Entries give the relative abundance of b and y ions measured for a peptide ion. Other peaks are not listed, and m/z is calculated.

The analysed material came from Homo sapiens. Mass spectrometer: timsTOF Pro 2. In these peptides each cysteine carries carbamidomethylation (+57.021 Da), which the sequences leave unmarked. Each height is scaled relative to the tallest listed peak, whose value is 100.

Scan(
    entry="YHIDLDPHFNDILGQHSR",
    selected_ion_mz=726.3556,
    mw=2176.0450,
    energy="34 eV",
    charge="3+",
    productMz=[301.130,349.191,399.210,414.214,496.235,527.268,529.241,584.290,593.802,626.791,642.325,662.331,684.304,697.374,710.858,740.846,757.352,768.371,810.458,824.913,854.404,882.427,925.485,938.969,991.463,1039.528,1138.532,1186.596],
    i=[32,34,24,45,37,25,49,39,47,44,47,73,38,27,100,50,65,36,4,69,25,22,39,32,18,23,25,21],
    ion=["b2+","y6++","y3+","b3+","b8++","y4+","b4+","y5+","y10++","b10++","b5+","y11++","b11++","y6+","y12++","b12++","b6+","y13++","y7+","y14++","b7+","y15++","y8+","y16++","b8+","y9+","b9+","y10+"]
)

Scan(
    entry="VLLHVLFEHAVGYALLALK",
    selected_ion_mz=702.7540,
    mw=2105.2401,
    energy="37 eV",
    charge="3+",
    productMz=[213.160,260.197,326.244,331.234,444.318,463.303,544.816,557.402,562.371,578.348,580.335,628.439,629.869,658.380,675.455,716.403,739.911,772.945,775.430,791.503,822.480,822.524,831.972,848.524,891.009,947.551,947.592,951.566,1018.630,1159.662,1258.731,1544.884],
    i=[50,83,33,24,48,32,53,32,61,43,56,19,92,41,38,28,38,86,64,37,60,25,85,37,98,50,100,61,45,30,33,9],
    ion=["b2+","y2+","b3+","y3+","y4+","b4+","b9++","y5+","b5+","y11++","b10++","y6+","b11++","b12++","b6+","y13++","b13++","y14++","b14++","y7+","y15++","b7+","b15++","y8+","y16++","y17++","y9+","b8+","y10+","b10+","b11+","y14+"]
)

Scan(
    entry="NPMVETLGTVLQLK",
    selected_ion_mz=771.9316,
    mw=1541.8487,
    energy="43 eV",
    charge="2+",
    productMz=[212.103,260.197,343.143,388.255,442.212,501.340,571.254,600.408,672.302,701.456,758.477,785.386,842.408,871.561,943.455,972.609,1042.524,1101.651,1155.608,1200.720,1283.666,1331.760],
    i=[59,57,47,41,46,42,79,56,35,30,65,35,55,100,27,69,40,78,29,33,24,21],
    ion=["b2+","y2+","b3+","y3+","b4+","y4+","b5+","y5+","b6+","y6+","y7+","b7+","b8+","y8+","b9+","y9+","b10+","y10+","b11+","y11+","b12+","y12+"]
)

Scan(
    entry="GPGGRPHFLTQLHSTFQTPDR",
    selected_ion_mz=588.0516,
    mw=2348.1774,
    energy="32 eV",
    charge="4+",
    productMz=[387.199,488.246,510.772,616.305,659.337,763.373,772.397,845.931,864.421,951.453,1088.512,1201.596,1329.655],
    i=[100,83,90,62,32,81,85,62,47,29,32,7,7],
    ion=["y3+","y4+","b10++","y5+","b7+","y6+","y13++","y14++","y7+","y8+","y9+","y10+","y11+"]
)

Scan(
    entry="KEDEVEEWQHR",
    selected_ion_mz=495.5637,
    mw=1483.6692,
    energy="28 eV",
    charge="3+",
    productMz=[312.178,440.236,492.238,502.214,601.283,626.316,678.794,859.368,884.401,983.469],
    i=[85,76,100,63,91,45,84,52,31,23],
    ion=["y2+","y3+","y7++","b4+","b5+","y4+","y10++","b7+","y6+","y7+"]
)

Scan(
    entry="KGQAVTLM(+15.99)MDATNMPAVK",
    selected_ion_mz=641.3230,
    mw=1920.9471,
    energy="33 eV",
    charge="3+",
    productMz=[314.182,380.705,385.219,414.271,423.231,484.288,539.257,545.312,546.265,585.336,612.775,659.354,698.420,760.402,769.375,831.439,845.455,946.466,976.495,1077.507,1091.522,1162.559,1377.650],
    i=[49,52,33,56,66,61,76,36,44,96,66,58,100,84,26,63,70,48,28,22,24,29,38],
    ion=["b3+","y7++","b4+","y4+","b8++","b5+","y10++","y5+","b10++","b6+","y11++","y6+","b7+","y7+","y14++","y8+","b8+","y9+","b9+","y10+","b10+","b11+","b13+"]
)

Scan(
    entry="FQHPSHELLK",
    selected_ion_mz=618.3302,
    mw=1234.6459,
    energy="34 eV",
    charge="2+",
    productMz=[276.134,373.281,413.193,502.324,639.382,726.414,734.337,823.467,863.379,960.526,976.464,1089.548],
    i=[42,64,50,43,58,21,44,100,39,34,41,29],
    ion=["b2+","y3+","b3+","y4+","y5+","y6+","b6+","y7+","b7+","y8+","b8+","b9+"]
)

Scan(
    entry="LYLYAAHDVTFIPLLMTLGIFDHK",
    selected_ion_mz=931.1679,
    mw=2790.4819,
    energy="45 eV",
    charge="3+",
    productMz=[390.239,415.232,531.276,546.267,553.302,587.818,647.827,659.351,692.886,695.376,704.369,716.373,752.895,829.457,832.435,923.021,930.504,931.500,947.462,1046.531,1049.064,1061.545,1120.101,1123.618,1147.578,1174.629,1201.632,1287.713,1294.647,1384.766,1407.731,1497.850],
    i=[11,6,28,19,25,29,30,15,100,20,19,22,23,16,24,29,18,43,19,21,34,30,14,30,22,15,21,18,26,15,15,3],
    ion=["b3+","y7++","y9++","y4+","b4+","y10++","b11++","y5+","y12++","b6+","b12++","y6+","b13++","y7+","b7+","y16++","y8+","b16++","b8+","b9+","y18++","y9+","y20++","b20++","b10+","y10+","y21++","y11+","b11+","y12+","b12+","y13+"]
)